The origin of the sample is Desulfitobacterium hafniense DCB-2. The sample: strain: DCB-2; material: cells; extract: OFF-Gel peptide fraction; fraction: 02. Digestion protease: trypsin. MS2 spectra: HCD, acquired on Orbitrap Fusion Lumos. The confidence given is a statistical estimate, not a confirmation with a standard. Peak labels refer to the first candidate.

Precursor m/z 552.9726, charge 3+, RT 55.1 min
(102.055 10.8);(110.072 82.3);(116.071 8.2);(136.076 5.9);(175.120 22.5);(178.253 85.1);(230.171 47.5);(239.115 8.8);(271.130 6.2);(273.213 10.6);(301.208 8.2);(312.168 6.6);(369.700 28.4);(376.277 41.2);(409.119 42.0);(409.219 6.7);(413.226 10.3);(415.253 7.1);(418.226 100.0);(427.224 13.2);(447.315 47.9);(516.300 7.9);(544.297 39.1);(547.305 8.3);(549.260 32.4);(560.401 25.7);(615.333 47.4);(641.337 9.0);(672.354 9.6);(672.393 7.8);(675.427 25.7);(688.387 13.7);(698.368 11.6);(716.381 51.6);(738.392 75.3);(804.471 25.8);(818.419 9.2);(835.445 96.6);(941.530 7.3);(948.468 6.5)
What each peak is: 376.28 y1, 447.32 y2, 560.40 y3, 675.43 y4, 804.47 y5, 941.53 y6, 301.21 b1, 415.25 b2, 544.30 b3, 615.33 b4, 716.38 b5, 427.22 b6^2+, 549.26 b8^2+, 698.37 b5-18, 273.21 a1, 516.30 a3, 688.39 a5, 239.12 int(TH), 102.06 immonium E, 110.07 immonium H, 230.17 tag ion
Best match: [TMT6plex]-ANEATHEDIAK[TMT6plex] (99%)
Chemical formula: C65[13C]8H119N17[15N]2O24
Backbone bonds with an ion: 10 of 10
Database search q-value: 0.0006
Protein's organism: Desulfitobacterium hafniense